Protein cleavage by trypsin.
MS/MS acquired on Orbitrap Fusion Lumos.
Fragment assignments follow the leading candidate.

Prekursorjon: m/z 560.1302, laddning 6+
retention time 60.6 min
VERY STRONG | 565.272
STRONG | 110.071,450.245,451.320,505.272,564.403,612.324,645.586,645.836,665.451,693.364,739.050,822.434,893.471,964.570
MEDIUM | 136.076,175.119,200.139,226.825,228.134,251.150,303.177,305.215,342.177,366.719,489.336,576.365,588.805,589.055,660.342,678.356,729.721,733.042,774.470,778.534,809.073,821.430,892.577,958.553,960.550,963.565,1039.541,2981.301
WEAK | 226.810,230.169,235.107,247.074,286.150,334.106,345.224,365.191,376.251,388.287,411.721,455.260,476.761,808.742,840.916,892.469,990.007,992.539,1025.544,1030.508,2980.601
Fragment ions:
ion	m/z
y1	175.119
y2	303.177
y3	450.245
y4	565.272
y5	678.356
b4 2+	366.719
b6 2+	476.761
b7 2+	505.272
b11 3+	612.324
b13 2+	990.007
b13 3+	660.342
b14 2+	1039.541
b14 3+	693.364
b15 3+	739.050
b17 3+	822.434
b19 3+	893.471
y2-NH3	286.150
int LN-CO	200.139
int LN	228.134
int HL	251.150
int HLN	365.191
immonium H	110.071
immonium Y	136.076
whole tag	305.215
Rank 1: (+304.21)-VRGDYGGYK(+304.21)DDSGVHHLNVLDFQR
Reliability: 99%
Mass error: +0.6 ppm
Share of listed intensity explained: 52%
Bond coverage: 13 of 23
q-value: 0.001
Neutral mass: 3354.738 Da
Order taken from the database: V1-D4, Y5-G6, Y8-D11, S12-G13, H16-L17, N18-V19